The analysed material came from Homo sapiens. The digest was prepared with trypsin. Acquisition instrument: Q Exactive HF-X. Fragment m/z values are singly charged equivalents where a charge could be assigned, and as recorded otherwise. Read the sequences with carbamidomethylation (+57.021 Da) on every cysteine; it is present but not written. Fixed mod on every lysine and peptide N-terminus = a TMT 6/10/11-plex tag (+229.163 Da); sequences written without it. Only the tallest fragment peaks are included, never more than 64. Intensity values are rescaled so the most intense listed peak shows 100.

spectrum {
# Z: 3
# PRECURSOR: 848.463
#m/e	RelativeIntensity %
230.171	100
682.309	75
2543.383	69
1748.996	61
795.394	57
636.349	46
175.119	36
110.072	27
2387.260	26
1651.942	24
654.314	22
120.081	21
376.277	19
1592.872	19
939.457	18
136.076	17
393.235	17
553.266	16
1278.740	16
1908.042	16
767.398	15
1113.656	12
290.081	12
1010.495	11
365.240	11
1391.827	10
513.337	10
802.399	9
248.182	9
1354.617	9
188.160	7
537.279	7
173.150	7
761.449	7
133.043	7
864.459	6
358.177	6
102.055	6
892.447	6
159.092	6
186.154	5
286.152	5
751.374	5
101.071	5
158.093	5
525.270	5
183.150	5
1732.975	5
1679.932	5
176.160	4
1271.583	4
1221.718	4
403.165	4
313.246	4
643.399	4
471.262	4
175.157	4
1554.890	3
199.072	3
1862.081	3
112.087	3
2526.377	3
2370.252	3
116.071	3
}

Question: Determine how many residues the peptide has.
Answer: It has 17 residues.

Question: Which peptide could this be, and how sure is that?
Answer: YCELPPYLGKLDVSFQR
Confidence in the match: confident

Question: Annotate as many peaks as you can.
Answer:
intact tag	230.171
b3	682.309
precursor	2543.383
y13	1748.996
b4	795.394
y5	636.349
y1	175.119
y12	1651.942
a3	654.314
Imm-F	120.081
Imm-Y	136.076
b1	393.235
b2	553.266
y9	1278.740
b12	1908.042
a4	767.398
internal-CE	290.081
a1	365.240
y10	1391.827
y4	537.279
Imm-C(cam)	133.043
y7	864.459
internal-PPY	358.177
Imm-E	102.055
b5	892.447
y2-17	286.152
y6	751.374
Imm-Q	101.071
y1-17	158.093
a2	525.270
b10	1679.932
y8	1221.718
internal-CEL	403.165
internal-GKLD	643.399
internal-LPPY	471.262
y11	1554.890
y14	1862.081
Imm-R-17	112.087

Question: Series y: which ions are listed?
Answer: y1, y4, y5, y6, y7, y8, y9, y10, y11, y12, y13 and y14.